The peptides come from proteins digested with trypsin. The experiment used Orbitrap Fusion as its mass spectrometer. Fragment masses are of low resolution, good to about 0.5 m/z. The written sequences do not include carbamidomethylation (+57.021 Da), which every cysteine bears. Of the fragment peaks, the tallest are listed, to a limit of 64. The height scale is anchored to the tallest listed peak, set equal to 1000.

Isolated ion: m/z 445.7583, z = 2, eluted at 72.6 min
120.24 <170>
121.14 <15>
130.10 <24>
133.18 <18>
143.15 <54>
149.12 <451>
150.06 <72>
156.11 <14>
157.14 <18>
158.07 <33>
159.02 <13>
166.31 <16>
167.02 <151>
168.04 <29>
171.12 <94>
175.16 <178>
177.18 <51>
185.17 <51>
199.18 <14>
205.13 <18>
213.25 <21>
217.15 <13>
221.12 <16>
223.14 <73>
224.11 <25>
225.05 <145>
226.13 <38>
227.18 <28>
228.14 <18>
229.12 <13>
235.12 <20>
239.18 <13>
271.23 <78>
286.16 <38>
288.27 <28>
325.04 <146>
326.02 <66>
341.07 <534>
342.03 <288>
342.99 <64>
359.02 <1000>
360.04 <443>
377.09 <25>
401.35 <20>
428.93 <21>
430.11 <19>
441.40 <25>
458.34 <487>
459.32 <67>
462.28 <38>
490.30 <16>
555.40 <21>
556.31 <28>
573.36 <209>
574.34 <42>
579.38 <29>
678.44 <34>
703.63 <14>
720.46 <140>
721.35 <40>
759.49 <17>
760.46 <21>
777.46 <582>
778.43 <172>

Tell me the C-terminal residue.
That is arginine (R).

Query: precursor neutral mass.
Computed: 889.502 Da. Method: (m/z − 1.00728) × 2.

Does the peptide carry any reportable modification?
Modifications to report: none.

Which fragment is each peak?
mz,ion
175.16,y1 +R
288.27,y2 +L
401.35,y3 +L
458.34,y4 +G
573.36,y5 +D
720.46,y6 +F
777.46,y7 +G
171.12,b2 +IG
490.30,b5 +FDG
158.07,y1-NH3
271.23,y2-NH3
441.40,y4-NH3
555.40,y5-H2O
556.31,y5-NH3
760.46,y7-NH3
143.15,a2
462.28,a5
120.24,immonium F
459.32,y4 M+1
574.34,y5 M+1
721.35,y6 M+1
778.43,y7 M+1

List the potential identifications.
IGFDGLLR, probability 99%

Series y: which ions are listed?
y1, y2, y3, y4, y5, y6 and y7.